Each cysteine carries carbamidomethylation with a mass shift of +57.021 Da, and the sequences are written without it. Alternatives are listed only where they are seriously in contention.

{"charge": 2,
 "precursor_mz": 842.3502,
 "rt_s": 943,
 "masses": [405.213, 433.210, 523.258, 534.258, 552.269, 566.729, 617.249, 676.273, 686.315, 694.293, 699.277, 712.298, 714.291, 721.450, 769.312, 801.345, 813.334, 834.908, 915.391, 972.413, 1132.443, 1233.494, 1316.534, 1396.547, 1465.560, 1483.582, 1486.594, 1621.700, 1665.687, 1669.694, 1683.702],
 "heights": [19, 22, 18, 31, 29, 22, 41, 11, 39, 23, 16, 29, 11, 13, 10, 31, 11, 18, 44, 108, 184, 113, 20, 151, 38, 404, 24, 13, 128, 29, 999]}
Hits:
1) SISYTCGNDYM[+31.9898]AAAK	0.85
Modified residues: dioxidation on M11; Chemical formula: C69H106N18O27S2; Calculated monoisotopic mass: 1682.6916 Da; Precursor mass error: -3.4 ppm; Share of listed intensity explained: 88%; Backbone bonds with an ion: 9 of 14; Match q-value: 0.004
Identified fragments: b4-H2O (433.210), y5 (523.258), b5-H2O (534.258), b5 (552.269), y10++ (566.729), y11++ (617.249), y6 (686.315), b6-H2O (694.293), b6 (712.298), b7 (769.312), y7 (801.345), y8 (915.391), y9 (972.413), y10 (1132.443), y11 (1233.494), y12 (1396.547), y13-H2O (1465.560), y13 (1483.582), parent (1683.702)

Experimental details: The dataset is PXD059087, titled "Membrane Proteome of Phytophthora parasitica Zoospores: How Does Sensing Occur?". In terms of species, the sample is from Phytophthora nicotianae. Digestion: trypsin. Instrument used: timsTOF Pro.